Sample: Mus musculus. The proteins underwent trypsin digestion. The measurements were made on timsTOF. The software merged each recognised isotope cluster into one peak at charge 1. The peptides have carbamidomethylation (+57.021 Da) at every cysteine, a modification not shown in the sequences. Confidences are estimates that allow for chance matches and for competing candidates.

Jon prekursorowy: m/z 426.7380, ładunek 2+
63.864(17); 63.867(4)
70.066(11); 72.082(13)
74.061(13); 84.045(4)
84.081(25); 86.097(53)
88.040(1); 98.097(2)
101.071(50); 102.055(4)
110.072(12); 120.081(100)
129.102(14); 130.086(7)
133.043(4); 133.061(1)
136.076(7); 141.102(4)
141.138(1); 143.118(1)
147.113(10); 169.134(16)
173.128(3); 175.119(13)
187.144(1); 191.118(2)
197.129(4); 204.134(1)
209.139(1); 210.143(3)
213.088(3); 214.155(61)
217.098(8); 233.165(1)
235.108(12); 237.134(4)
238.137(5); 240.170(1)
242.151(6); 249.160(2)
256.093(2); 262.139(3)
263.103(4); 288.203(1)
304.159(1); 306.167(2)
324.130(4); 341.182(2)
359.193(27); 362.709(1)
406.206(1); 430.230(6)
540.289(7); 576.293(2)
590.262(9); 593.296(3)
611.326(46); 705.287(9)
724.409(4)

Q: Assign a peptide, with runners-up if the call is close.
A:
1. QLADHLR	90%

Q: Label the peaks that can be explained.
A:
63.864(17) unassigned; 63.867(4) unassigned
70.066(11) unassigned; 72.082(13) unassigned
74.061(13) unassigned; 84.045(4) Imm-Q-NH3
84.081(25) unassigned; 86.097(53) Imm-L/I
88.040(1) Imm-D; 98.097(2) unassigned
101.071(50) a1; 102.055(4) unassigned
110.072(12) Imm-H; 120.081(100) unassigned
129.102(14) unassigned; 130.086(7) unassigned
133.043(4) unassigned; 133.061(1) unassigned
136.076(7) unassigned; 141.102(4) unassigned
141.138(1) unassigned; 143.118(1) unassigned
147.113(10) unassigned; 169.134(16) unassigned
173.128(3) unassigned; 175.119(13) y1
187.144(1) unassigned; 191.118(2) unassigned
197.129(4) unassigned; 204.134(1) unassigned
209.139(1) unassigned; 210.143(3) unassigned
213.088(3) unassigned; 214.155(61) a2
217.098(8) unassigned; 233.165(1) unassigned
235.108(12) unassigned; 237.134(4) unassigned
238.137(5) unassigned; 240.170(1) unassigned
242.151(6) b2; 249.160(2) unassigned
256.093(2) unassigned; 262.139(3) unassigned
263.103(4) unassigned; 288.203(1) y2
304.159(1) unassigned; 306.167(2) y5^2
324.130(4) int(ADH); 341.182(2) unassigned
359.193(27) unassigned; 362.709(1) y6^2
406.206(1) unassigned; 430.230(6) unassigned
540.289(7) y4; 576.293(2) unassigned
590.262(9) unassigned; 593.296(3) unassigned
611.326(46) y5; 705.287(9) unassigned
724.409(4) y6